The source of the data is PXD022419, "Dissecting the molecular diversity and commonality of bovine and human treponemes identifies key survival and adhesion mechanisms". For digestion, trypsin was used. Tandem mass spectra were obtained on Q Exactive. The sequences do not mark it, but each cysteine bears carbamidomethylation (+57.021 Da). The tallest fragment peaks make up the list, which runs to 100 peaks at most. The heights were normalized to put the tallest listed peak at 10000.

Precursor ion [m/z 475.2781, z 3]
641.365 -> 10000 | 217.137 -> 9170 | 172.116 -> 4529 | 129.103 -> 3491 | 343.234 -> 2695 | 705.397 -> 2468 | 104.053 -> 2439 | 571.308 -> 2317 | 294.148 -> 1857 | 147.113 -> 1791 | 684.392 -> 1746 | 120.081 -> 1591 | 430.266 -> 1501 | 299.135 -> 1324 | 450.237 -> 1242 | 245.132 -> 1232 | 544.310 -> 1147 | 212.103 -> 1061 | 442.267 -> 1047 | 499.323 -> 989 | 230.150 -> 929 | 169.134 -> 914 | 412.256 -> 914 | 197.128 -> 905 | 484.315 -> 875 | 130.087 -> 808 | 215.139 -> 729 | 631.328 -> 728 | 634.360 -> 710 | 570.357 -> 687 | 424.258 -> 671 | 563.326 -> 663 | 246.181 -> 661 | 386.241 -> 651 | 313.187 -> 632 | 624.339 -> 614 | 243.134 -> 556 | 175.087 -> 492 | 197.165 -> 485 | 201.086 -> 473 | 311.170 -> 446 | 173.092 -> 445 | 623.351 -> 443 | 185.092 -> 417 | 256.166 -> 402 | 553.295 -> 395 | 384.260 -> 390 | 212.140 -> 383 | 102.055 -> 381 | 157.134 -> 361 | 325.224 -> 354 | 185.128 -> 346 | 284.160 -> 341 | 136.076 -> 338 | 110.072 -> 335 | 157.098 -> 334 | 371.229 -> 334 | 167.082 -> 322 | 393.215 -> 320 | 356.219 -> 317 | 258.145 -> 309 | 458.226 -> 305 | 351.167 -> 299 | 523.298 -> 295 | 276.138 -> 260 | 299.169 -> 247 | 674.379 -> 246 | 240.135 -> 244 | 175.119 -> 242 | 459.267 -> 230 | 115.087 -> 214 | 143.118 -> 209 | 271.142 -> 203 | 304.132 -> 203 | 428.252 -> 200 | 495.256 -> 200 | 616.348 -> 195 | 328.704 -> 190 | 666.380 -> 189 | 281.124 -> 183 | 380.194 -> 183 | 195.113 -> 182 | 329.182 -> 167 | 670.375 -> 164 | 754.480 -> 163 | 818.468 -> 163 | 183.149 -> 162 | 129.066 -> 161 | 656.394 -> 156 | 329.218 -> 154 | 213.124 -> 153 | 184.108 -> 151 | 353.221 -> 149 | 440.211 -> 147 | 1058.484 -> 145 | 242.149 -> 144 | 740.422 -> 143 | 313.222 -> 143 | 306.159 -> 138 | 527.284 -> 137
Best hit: AEKIELVPNSPVK - 99%
Molecular formula: C64H110N16O20; Monoisotopic mass: 1422.8082 Da; Explained intensity: 45%; Cleavages seen: 11 of 12; Protein: Thioredoxin reductase (trxB, S6A3N3); Neutral mass: 1422.812 Da
Fragment assignments: 102.055 immonium E | 129.103 y1-H2O | 130.087 y1-NH3 | 147.113 y1 | 173.092 a2 | 201.086 b2 | 213.124 b4-NH3++ | 246.181 y2 | 281.124 int PNS-H2O | 284.160 int SPV | 299.135 int PNS | 311.170 b3-H2O | 325.224 y3-H2O | 329.182 b3 | 343.234 y3 | 353.221 int EKI-H2O | 356.219 int IEL | 371.229 int EKI | 412.256 y4-H2O | 424.258 b4-H2O | 430.266 y4 | 442.267 b4 | 484.315 int KIEL | 495.256 int PNSPV | 527.284 y5-NH3 | 544.310 y5 | 553.295 b5-H2O | 571.308 b5 | 623.351 y6-H2O | 624.339 y6-NH3 | 641.365 y6 | 656.394 a6 | 666.380 b6-H2O | 684.392 b6 | 740.422 y7
Another precursor seems to contribute: MIAALGVM(+15.99)K [z=2] - 245.132 b2 | 294.148 y2 | 393.215 y3 | 450.237 y4 | 563.326 y5 | 634.360 y6 | 705.397 y7